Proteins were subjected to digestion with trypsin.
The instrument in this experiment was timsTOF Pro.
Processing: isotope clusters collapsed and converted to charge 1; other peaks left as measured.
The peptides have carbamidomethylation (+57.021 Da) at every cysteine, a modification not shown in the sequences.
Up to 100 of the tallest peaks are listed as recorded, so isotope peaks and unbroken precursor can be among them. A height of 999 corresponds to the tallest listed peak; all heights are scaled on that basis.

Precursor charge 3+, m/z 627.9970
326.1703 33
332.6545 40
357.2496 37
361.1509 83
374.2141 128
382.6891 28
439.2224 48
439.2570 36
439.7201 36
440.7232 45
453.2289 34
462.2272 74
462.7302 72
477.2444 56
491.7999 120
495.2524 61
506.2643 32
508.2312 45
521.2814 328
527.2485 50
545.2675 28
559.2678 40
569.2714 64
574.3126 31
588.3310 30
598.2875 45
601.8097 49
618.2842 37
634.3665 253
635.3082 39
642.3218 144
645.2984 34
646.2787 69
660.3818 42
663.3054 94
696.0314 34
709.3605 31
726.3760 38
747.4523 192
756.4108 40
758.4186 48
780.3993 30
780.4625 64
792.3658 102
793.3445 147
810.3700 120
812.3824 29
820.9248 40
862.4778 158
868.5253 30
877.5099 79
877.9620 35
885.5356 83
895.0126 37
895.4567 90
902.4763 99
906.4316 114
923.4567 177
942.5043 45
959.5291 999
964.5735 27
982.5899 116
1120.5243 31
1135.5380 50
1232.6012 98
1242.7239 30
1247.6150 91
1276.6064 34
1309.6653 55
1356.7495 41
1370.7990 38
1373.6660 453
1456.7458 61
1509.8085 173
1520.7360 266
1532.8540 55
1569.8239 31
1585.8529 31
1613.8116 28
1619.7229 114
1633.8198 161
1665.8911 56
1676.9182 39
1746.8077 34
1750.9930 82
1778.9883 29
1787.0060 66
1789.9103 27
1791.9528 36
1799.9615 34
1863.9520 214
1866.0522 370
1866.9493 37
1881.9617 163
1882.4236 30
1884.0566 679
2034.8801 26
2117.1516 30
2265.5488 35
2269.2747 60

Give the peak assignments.
y8 959.53; y4 521.28; y5 634.37; y6 747.45; b7 923.46; y7 862.48; b6-NH3 793.34; y3 374.21; b6 810.37; b7-NH3 906.43; b6-H2O 792.37; b5 663.31; a7 895.46; b7++ 462.23; b7++ 13C 462.73; b5-NH3 646.28; b9 1135.54; b4-H2O 508.23; y8-NH3 942.50; y11 1356.75; b9-H2O++ 559.27; y13++ 820.92; a5 635.31; internal IPDL 439.26; b7-H2O++ 453.23; b5-H2O 645.30; internal IPD 326.17

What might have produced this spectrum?
QIM[Oxidation]HHFIPDLLFAQR [near certain]

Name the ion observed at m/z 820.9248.
You are looking at y13++ at m/z 820.9248, which corresponds to the last 13 residues (MHHFIPDLLFAQR), charge 2+.

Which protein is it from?
Paired amphipathic helix protein Sin3a (Sin3a, Q60520), residues 815 to 829.